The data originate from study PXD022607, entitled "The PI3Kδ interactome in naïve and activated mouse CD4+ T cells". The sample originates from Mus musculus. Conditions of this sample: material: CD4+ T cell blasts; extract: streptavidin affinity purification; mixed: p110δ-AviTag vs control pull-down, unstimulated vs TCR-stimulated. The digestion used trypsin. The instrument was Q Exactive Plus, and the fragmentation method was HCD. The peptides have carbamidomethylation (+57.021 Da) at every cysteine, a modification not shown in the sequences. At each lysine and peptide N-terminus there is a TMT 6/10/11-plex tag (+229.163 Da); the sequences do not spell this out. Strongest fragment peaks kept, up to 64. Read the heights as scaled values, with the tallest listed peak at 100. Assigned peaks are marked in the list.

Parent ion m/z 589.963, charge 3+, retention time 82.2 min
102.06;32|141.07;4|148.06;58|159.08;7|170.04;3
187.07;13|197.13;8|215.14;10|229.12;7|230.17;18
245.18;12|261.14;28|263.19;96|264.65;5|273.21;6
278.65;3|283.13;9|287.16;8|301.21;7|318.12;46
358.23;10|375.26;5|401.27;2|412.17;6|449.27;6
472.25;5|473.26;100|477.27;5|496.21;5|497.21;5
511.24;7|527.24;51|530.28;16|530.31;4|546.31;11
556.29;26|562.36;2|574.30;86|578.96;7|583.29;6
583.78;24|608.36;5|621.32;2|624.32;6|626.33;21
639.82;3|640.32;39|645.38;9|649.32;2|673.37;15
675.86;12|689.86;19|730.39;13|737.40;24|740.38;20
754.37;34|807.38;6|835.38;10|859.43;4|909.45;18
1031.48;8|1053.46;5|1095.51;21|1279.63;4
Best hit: none found
Precursor neutral mass: 1766.867 Da